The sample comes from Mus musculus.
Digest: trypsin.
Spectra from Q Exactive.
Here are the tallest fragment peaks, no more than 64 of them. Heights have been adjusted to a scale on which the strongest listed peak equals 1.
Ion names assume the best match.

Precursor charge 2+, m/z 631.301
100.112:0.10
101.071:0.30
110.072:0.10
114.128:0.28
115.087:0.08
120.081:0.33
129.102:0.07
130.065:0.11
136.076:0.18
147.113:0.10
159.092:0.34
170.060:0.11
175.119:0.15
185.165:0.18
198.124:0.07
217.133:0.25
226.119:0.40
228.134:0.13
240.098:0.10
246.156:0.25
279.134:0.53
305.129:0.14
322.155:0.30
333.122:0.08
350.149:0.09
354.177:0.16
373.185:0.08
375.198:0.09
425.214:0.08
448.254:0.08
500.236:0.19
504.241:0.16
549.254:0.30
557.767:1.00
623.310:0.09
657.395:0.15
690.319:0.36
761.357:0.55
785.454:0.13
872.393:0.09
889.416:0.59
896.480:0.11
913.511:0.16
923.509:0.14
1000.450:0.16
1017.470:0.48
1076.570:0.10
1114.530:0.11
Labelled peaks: 101.071 (imm. Q), 120.081 (imm. F), 159.092 (imm. W), 175.119 (y1), 198.124 (internal PQ-CO), 217.133 (a2), 226.119 (internal PQ), 246.156 (y2), 354.177 (internal PQQ), 373.185 (b3), 375.198 (y3), 425.214 (internal PQQA), 500.236 (y8-H2O++), 504.241 (y4), 549.254 (y9-NH3++), 557.767 (y9++), 690.319 (y5), 761.357 (y6), 872.393 (y7-NH3), 889.416 (y7), 1000.450 (y8-NH3), 1017.470 (y8), 1114.530 (y9)
Call: FPQQAWEEAR 99%
Modifications: none | Formula: C57H80N16O17 | Explained intensity: 64% | Cleavages seen: 9 of 9 | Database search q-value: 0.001